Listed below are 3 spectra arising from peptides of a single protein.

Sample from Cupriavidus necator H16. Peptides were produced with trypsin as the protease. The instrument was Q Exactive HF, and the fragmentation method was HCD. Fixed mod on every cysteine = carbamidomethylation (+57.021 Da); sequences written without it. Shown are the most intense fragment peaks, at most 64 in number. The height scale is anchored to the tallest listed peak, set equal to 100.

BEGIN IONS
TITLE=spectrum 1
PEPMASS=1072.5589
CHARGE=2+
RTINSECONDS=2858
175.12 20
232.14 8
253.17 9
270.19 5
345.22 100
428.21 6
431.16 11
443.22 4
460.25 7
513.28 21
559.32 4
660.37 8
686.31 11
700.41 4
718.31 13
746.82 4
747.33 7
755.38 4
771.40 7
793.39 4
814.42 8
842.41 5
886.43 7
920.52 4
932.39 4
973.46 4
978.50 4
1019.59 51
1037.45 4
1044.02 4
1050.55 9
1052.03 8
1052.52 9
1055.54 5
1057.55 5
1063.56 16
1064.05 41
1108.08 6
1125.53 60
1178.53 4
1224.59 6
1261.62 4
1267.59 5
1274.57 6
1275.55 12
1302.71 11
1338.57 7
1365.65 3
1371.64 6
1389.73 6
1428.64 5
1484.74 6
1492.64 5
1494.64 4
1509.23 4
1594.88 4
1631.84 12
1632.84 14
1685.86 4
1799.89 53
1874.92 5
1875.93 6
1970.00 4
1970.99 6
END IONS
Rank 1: IRNEGANSPADVFITVDIGR
Posterior probability: 0.99
Could also be: none
Identified fragments:
y1: 175.12
y2: 232.14
b2-NH3: 253.17
b2: 270.19
y3: 345.22
y4-NH3: 443.22
y4: 460.25
b4: 513.28
y5: 559.32
y6: 660.37
b7: 755.38
a8: 814.42
b8: 842.41
y8: 920.52
y9: 1019.59
parent-H2O²⁺: 1063.56
parent-NH3²⁺: 1064.05
b11: 1125.53
b12: 1224.59
y12: 1302.71
y13: 1389.73
b14: 1484.74
y16: 1631.84
y16 M+1: 1632.84
b17: 1799.89
y18: 1874.92
y18 M+1: 1875.93
b19: 1970.00
b19 M+1: 1970.99

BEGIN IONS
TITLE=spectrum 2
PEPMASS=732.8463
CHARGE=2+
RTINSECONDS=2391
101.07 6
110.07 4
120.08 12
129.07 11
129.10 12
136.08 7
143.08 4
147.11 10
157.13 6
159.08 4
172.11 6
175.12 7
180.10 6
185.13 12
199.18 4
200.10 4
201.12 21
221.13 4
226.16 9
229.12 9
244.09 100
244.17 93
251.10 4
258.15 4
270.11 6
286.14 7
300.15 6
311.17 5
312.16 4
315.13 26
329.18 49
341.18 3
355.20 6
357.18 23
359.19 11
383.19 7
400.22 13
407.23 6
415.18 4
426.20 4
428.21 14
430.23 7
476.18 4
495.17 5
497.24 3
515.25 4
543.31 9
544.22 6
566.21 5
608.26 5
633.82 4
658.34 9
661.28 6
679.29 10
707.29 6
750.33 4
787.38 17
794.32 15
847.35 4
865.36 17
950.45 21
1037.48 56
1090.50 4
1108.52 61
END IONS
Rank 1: AGDIASYEDLADPK
Posterior probability: 0.99
Could also be: none
Identified fragments:
a2: 101.07
b2: 129.07
y1-H2O: 129.10
immonium Y: 136.08
y1: 147.11
int. IA-CO: 157.13
int. AS: 159.08
int. IA: 185.13
int. DI-CO: 201.12
y2-H2O: 226.16
int. DI: 229.12
b3: 244.09
y2: 244.17
int. SY: 251.10
int. GDI: 286.14
int. DIA: 300.15
a4: 329.18
y3-H2O: 341.18
b4: 357.18
y3: 359.19
a5: 400.22
int. DLAD: 415.18
b5: 428.21
y4: 430.23
int. SYED: 495.17
b6-H2O: 497.24
b6: 515.25
y5: 543.31
y6: 658.34
y7: 787.38
y8: 950.45
y9: 1037.48
y10-H2O: 1090.50
y10: 1108.52

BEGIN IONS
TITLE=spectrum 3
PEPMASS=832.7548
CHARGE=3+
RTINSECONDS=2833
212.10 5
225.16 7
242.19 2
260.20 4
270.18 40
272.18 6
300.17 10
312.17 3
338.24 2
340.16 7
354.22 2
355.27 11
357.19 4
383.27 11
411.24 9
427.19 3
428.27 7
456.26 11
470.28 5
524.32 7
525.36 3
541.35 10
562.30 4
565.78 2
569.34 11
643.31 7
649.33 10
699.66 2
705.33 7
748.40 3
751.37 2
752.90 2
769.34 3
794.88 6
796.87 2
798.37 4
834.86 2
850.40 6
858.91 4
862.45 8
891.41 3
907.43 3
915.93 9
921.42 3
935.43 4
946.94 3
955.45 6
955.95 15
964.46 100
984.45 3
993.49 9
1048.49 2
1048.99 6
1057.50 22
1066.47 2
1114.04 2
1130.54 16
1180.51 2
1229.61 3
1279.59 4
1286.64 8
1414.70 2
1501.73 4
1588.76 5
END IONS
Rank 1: LGVLWPNQSSQGVHMNVSGGGMLK
Posterior probability: 0.99
Could also be: none
Identified fragments:
int. PN: 212.10
a3: 242.19
y2: 260.20
b3: 270.18
int. LW-CO: 272.18
int. LW: 300.17
int. PNQ: 340.16
a4: 355.27
b4: 383.27
int. PNQS: 427.19
int. GVLW: 456.26
a5: 541.35
y6: 562.30
y11²⁺: 565.78
b5: 569.34
y7: 649.33
y8: 748.40
y15²⁺: 751.37
y16²⁺: 794.88
y17-NH3²⁺: 850.40
y17²⁺: 858.91
y9: 862.45
y18-NH3²⁺: 907.43
y18²⁺: 915.93
y19-H2O²⁺: 955.45
y19-NH3²⁺: 955.95
y19²⁺: 964.46
y10: 993.49
y20-H2O²⁺: 1048.49
y20-NH3²⁺: 1048.99
y20²⁺: 1057.50
y21²⁺: 1114.04
y11: 1130.54
y12: 1229.61
y13: 1286.64
y14: 1414.70
y15: 1501.73
y16: 1588.76

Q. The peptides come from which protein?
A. ABC-type transporter, periplasmic component: FeTfamily (H16_A0759, Q0KDL4).

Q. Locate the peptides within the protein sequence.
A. IRNEGANSPADVFITVDIGR (71-90), AGDIASYEDLADPK (142-155), LGVLWPNQSSQGVHMNVSGGGMLK (245-268).

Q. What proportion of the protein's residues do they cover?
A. Of the 345 residues in the protein, the peptides cover 58, or 17%.